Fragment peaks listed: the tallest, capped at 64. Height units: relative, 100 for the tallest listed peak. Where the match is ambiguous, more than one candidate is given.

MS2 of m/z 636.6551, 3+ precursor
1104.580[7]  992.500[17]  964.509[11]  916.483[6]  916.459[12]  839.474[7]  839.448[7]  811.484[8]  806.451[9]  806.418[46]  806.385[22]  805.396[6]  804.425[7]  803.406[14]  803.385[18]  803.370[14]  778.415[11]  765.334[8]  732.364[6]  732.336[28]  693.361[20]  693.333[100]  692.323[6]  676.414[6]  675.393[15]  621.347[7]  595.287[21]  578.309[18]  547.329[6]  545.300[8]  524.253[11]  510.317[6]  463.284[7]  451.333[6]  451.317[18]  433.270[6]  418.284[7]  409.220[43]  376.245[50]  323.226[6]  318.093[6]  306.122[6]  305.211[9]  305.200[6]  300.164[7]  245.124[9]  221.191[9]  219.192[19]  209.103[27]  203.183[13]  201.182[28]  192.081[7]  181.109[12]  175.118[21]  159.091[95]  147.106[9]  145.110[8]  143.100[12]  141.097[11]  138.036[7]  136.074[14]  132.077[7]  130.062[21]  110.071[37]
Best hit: (+304.21)-ASN(+0.98)DLWLAHADFSR [very strong, 99%]
Mass error: -2.4 ppm; Explained intensity: 58%; Bonds covered: 12 of 13; Stretches of unproven order: F12-S13
Marked peaks: 175.12 -> y1, 409.22 -> y3, 524.25 -> y4, 595.29 -> y5, 732.34 -> y6, 803.39 -> y7, 916.46 -> y8, 376.25 -> b1, 463.28 -> b2, 578.31 -> b3, 693.33 -> b4, 806.42 -> b5, 992.50 -> b6, 245.12 -> y2-NH3, 964.51 -> a6, 181.11 -> internal-AH-CO, 209.10 -> internal-AH, 318.09 -> internal-SN(+0.98)D, 110.07 -> imm. H, 159.09 -> imm. W, 305.21 -> cleaved tag

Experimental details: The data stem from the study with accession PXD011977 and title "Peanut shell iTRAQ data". The sample was taken from Arachis hypogaea. Sample details: run type: fraction series; material: shell; extract: high-pH reversed-phase peptide fraction; itraq channels: mixed treatment conditions. The protease used was trypsin. The measurements were made on TripleTOF 5600.